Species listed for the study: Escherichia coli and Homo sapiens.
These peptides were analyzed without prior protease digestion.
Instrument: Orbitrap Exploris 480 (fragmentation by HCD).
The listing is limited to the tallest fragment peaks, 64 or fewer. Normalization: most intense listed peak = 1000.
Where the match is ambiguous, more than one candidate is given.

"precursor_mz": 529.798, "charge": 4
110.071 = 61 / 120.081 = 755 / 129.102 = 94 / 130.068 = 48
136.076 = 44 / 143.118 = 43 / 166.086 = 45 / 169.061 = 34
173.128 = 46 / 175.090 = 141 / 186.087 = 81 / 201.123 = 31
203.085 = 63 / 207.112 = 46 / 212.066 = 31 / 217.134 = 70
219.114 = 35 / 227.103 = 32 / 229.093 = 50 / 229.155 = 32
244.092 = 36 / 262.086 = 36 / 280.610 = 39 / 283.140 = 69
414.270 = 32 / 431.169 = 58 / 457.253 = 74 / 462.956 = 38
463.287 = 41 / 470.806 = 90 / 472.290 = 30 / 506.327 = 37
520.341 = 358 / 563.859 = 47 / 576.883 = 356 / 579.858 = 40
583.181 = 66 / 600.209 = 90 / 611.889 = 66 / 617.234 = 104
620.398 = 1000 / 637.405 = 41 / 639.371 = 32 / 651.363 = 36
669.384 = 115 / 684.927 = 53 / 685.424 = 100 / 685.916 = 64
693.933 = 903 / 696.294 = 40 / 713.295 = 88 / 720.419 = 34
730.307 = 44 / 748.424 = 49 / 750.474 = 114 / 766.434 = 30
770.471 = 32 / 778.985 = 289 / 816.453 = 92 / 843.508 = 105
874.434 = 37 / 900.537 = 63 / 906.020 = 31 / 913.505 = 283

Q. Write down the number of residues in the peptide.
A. 19 residues.

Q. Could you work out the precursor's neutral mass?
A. 2115.163 Da, from (m/z − 1.00728) × 4.

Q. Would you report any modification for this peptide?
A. None.

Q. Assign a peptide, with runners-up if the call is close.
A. MANNEGLFSLVARKLSRPL (confidence 99%)

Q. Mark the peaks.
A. 120.08 -> immonium F | 173.13 -> int. SL-CO | 175.09 -> a2 | 186.09 -> int. AN | 201.12 -> int. SL | 203.09 -> b2 | 229.09 -> int. NN | 229.16 -> y2 | 244.09 -> int. NE | 431.17 -> b4 | 462.96 -> y12 3+ | 463.29 -> y12 3+ iso1 | 470.81 -> y8 2+ | 472.29 -> y4 | 520.34 -> y9 2+ | 576.88 -> y10 2+ | 600.21 -> b6-NH3 | 611.89 -> y11-NH3 2+ | 617.23 -> b6 | 620.40 -> y11 2+ | 684.93 -> y12-H2O 2+ | 685.42 -> y12-NH3 2+ | 693.93 -> y12 2+ | 713.30 -> b7-NH3 | 750.47 -> y13 2+ | 770.47 -> y14-NH3 2+ | 778.99 -> y14 2+ | 843.51 -> y15 2+
Another precursor seems to contribute: PGQLNADLRKLAVNM[+15.9949]VPFPRLHF [z=5] - 166.09 -> y1 | 283.14 -> b3 | 669.38 -> y5 | 816.45 -> y6 | 913.51 -> y7